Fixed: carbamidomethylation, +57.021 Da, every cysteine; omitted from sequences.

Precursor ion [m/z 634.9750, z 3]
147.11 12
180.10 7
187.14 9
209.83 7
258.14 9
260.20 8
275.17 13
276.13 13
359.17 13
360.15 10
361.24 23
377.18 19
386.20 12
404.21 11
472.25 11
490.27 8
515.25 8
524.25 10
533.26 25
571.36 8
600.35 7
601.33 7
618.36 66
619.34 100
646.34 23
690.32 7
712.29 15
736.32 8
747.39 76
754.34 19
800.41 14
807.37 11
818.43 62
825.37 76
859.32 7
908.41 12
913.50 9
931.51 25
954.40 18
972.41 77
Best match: ISHDATEAM(ox)LATIEEQK - 0.99
Calculated mass: 1901.9041 Da
Precursor error: -0.5 ppm
Intensity explained: 60%
Backbone bonds with an ion: 11 of 16
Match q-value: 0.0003
Protein: Putative amino acid transporter (NVIE_026360, A0A060HP80)
Protein positions: 566-582
Taxon: Nitrososphaera viennensis
Measured neutral mass: 1901.903 Da
Order not fixed by the main ion series: I1-A5, T6-E7
Peak annotations:
- 147.11: y1
- 258.14: y2-NH3
- 275.17: y2
- 386.20: y3-H2O
- 404.21: y3
- 515.25: y4-H2O
- 524.25: b5
- 533.26: y4
- 646.34: y5
- 736.32: b7-H2O
- 747.39: y6
- 754.34: b7
- 800.41: y7-H2O
- 807.37: b8-H2O
- 818.43: y7
- 825.37: b8
- 908.41: b9-CH4SO
- 913.50: y8-H2O
- 931.51: y8
- 954.40: b9-H2O
- 972.41: b9

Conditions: Taxonomy: Nitrososphaera viennensis EN76. The study characterises the membrane protein complexes of the ammonia-oxidizing archaeon Nitrososphaera viennensis to determine the subunit composition of the ammonia monooxygenase (AMO) complex. Membrane proteins from bioreactor-grown cells were separated by blue native PAGE, and gel bands were analysed by proteomics. The main AMO band was further resolved by SDS-Tricine-PAGE, and an AmoC band was digested with trypsin, chymotrypsin or GluC to distinguish AmoC homologs. Conditions of this sample: strain: EN76; material: membrane fraction; medium: freshwater medium with ammonium chloride and pyruvate; setting: continuous bioreactor culture; extract: n-dodecyl-beta-D-maltoside solubilised membrane proteins, gel bands. Proteins were digested with trypsin. Tandem mass spectra were obtained on Q Exactive HF. Note that fragments of known charge are reported as if singly charged.